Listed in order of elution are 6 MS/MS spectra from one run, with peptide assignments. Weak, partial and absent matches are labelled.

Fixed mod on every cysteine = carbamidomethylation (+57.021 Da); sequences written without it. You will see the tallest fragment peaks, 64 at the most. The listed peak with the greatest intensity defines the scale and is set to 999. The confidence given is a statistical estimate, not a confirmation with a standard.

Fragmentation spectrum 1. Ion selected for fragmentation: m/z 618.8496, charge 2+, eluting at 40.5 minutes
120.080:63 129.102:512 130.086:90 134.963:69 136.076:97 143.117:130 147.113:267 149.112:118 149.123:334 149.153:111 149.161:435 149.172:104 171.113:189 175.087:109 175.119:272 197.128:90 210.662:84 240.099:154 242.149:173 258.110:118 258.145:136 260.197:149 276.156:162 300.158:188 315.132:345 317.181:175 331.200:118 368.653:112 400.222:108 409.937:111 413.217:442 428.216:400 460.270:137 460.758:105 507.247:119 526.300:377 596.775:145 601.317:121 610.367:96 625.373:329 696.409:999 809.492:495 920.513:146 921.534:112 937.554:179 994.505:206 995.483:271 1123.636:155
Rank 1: LGEQIAVIHEK (confident)
Error: -2.2 ppm
Fragment ions: 696.41 -> y6, 129.10 -> y1-H2O, 809.49 -> y7, 413.22 -> y3, 428.22 -> b4, 526.30 -> y4, 315.13 -> int GEQ, 625.37 -> y5, 147.11 -> y1, 171.11 -> b2, 300.16 -> b3, 937.55 -> y8, 242.15 -> int QI, 276.16 -> y2, 240.10 -> int EQ-H2O, 920.51 -> y8-NH3, 460.27 -> y8-H2O 2+, 258.15 -> y2-H2O, 143.12 -> a2, 258.11 -> int EQ, 400.22 -> a4, 460.76 -> y8-NH3 2+, 130.09 -> y1-NH3

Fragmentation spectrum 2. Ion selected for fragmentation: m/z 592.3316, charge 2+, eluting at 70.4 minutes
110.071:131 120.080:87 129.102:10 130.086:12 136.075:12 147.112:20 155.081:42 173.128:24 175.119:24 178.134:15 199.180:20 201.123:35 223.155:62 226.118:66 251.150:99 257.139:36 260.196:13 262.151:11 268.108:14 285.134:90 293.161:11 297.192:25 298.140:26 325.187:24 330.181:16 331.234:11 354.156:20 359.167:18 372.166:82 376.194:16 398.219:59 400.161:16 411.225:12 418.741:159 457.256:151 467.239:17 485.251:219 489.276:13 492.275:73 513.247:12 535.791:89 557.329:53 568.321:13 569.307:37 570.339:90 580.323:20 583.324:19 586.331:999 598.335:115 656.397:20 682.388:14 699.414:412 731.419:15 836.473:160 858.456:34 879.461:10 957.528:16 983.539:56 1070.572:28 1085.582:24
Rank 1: RTGSLALFYR (probable)
Error: -1.9 ppm
Fragment ions: 586.33 -> b6, 699.41 -> b7, 485.25 -> y3, 598.34 -> y4, 120.08 -> Imm-F, 569.31 -> b6-NH3, 201.12 -> int SL, 175.12 -> y1, 173.13 -> int SL-CO, 580.32 -> y4-H2O, 583.32 -> prec-H2O 2+, 467.24 -> y3-H2O, 682.39 -> b7-NH3, 568.32 -> b6-H2O, 136.08 -> Imm-Y

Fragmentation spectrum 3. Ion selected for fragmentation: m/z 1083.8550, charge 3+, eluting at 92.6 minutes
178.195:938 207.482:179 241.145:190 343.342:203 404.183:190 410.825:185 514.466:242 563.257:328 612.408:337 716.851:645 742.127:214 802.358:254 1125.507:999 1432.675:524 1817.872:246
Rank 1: VGGVSPEEHPAPEVSTPFPPLPPEPEGGGEEK (possible)
Fragment ions: 1125.51 -> y11, 716.85 -> y14 2+, 563.26 -> y11 2+, 802.36 -> y8, 1817.87 -> b18

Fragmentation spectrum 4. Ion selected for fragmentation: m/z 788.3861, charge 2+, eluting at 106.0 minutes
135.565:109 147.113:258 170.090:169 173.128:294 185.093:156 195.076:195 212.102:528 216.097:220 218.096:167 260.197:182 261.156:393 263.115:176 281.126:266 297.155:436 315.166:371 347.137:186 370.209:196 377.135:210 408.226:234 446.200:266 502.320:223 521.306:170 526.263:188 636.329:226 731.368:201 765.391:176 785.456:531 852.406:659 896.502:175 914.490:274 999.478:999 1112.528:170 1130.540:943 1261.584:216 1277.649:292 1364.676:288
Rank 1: NPSFSEEPWLEIK (confident)
Error: -2.6 ppm
Fragment ions: 785.46 -> y6, 212.10 -> b2, 1277.65 -> y10, 1364.68 -> y11, 914.49 -> y7, 446.20 -> b4, 281.13 -> b3-H2O, 147.11 -> y1, 502.32 -> y4, 731.37 -> y12 2+, 195.08 -> b2-NH3, 526.26 -> int EPWL, 260.20 -> y2
Apparently also in the isolation window: VTNMMFSEDLFNK/2 at m/z 788.36, with 261.16 -> y2, 315.17 -> b3, 408.23 -> y3, 521.31 -> y4, 852.41 -> y7, 999.48 -> y8

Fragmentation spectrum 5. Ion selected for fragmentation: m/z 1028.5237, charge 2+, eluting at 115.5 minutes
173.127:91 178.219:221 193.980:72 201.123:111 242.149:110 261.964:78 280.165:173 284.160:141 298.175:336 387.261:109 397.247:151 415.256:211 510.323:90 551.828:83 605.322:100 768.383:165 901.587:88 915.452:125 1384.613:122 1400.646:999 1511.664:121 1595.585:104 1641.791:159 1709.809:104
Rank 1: ITTVLQPCDLFYQTTQK (probable)
Error: -0.9 ppm
Fragment ions: 1400.65 -> y11, 298.18 -> b3-H2O, 415.26 -> b4, 768.38 -> y6, 1641.79 -> y13, 397.25 -> b4-H2O, 915.45 -> y7, 1511.66 -> y12-NH3, 201.12 -> int TV, 242.15 -> int LQ, 387.26 -> a4, 605.32 -> y5, 173.13 -> int TV-CO, 510.32 -> b5-H2O

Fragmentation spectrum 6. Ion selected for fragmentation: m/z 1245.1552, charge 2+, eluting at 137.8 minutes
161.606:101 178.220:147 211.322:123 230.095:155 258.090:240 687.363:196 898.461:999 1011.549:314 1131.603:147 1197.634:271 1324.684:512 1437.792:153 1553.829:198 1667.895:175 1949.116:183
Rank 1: LNPCPAGIIDQLSVIPNSNEPLK (probable)
Error: -1.5 ppm
Fragment ions: 898.46 -> y8, 1011.55 -> y9, 1197.63 -> y11, 258.09 -> int PC, 1553.83 -> y14, 687.36 -> y6, 230.10 -> int PC-CO, 1131.60 -> y21 2+

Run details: Organism of origin: Homo sapiens. Label-free quantitative proteomics of organelle (mitochondria)-enriched fractions of retinal pigment epithelium from human donor eyes, comparing donors without AMD (Minnesota Grading System stage 1) with donors with early AMD (stage 2). The aim is to find dysregulation of the RPE mitochondrial proteome during the transition from healthy aging to early AMD. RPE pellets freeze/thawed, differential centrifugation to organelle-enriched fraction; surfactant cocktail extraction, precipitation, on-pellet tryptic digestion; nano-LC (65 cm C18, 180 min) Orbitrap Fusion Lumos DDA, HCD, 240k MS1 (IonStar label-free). Sample details: material: retinal pigment epithelium, organelle-enriched fraction; clinical group: no AMD (Minnesota Grading System stage 1). Digestion protease: trypsin. Spectra from Orbitrap Fusion Lumos.